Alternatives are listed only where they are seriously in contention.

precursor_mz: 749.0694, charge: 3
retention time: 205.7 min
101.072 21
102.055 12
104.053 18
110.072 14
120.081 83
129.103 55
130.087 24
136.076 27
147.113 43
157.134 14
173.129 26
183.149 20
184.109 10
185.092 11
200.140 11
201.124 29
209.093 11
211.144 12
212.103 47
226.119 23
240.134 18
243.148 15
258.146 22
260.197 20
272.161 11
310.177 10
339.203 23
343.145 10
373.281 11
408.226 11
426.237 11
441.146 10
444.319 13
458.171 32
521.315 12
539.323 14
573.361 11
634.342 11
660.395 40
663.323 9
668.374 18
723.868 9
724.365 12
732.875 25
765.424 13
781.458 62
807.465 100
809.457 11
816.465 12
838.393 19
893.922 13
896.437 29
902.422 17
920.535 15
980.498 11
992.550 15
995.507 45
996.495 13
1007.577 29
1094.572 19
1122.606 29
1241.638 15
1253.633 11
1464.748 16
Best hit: NKPIQSLPNMDSIFSEALLK
ID confidence: near certain, 99%
Modifications: none; Molecular formula: C100H165N25O31S; Calculated monoisotopic mass: 2244.1824 Da; Backbone bonds with an ion: 14 of 19; Protein match: Peroxisomal bifunctional enzyme (EHHADH, Q08426); Position in protein: 200-219; Species: Homo sapiens; Residues whose order the peaks leave open: N1-K2, P3-S6, P8-N9
Ion assignments:
101.07: immonium Q
102.06: immonium E
104.05: immonium M
120.08: immonium F
129.10: y1-H2O
130.09: y1-NH3
147.11: y1
173.13: internal SL-CO
183.15: internal PI-CO
184.11: internal PN-CO
201.12: internal SL
211.14: internal PI
212.10: internal PN
226.12: b2-NH3
243.15: b2
260.20: y2
339.20: internal PIQ
343.15: internal PNM
373.28: y3
426.24: internal PIQS
444.32: y4
458.17: internal PNMD
539.32: internal PIQSL
573.36: y5
660.40: y6
663.32: b12++
668.37: b6
723.87: y13-H2O++
724.37: y13-NH3++
732.88: y13++
781.46: b7
807.47: y7
992.55: b9
1007.58: y9
1122.61: y10
1253.63: y11
1464.75: y13

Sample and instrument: Organism(s): Homo sapiens. The sample: method: Q Exactive, LC-MS/MS. Fragmentation | HCD.